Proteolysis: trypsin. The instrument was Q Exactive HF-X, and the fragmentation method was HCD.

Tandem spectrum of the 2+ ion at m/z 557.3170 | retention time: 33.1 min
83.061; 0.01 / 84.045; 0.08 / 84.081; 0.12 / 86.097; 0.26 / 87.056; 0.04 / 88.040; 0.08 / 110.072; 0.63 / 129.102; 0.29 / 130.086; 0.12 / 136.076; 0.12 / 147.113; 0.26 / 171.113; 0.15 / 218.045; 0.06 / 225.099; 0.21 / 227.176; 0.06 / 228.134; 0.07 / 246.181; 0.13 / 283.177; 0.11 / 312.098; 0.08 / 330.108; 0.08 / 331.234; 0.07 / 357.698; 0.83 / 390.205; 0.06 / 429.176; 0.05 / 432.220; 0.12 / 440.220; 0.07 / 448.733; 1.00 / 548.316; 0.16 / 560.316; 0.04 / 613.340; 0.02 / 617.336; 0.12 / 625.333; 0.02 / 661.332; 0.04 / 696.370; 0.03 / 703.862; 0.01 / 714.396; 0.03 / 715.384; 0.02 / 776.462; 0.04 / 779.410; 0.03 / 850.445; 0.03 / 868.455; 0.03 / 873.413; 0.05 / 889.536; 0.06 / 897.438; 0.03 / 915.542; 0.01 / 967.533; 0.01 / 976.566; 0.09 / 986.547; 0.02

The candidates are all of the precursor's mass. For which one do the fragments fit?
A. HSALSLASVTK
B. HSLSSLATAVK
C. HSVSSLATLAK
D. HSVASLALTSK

B. Matched fragment ions of the b and y series: 5 for A, 10 for B, 6 for C and 5 for D.

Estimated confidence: 0.99
Explained peaks:
147.11	y1 +K
246.18	y2 +V
776.46	y8
889.54	y9 +L
976.57	y10 +S
225.10	b2 +HS
625.33	b6
696.37	b7 +A
868.46	b9 +TA
967.53	b10 +V
129.10	y1-H2O
130.09	y1-NH3
779.41	b8-H2O
390.21	b8-H2O++
850.45	b9-H2O
548.32	precursor-H2O++
84.08	imm(K-NH3)
86.10	imm(L/I)
110.07	imm(H)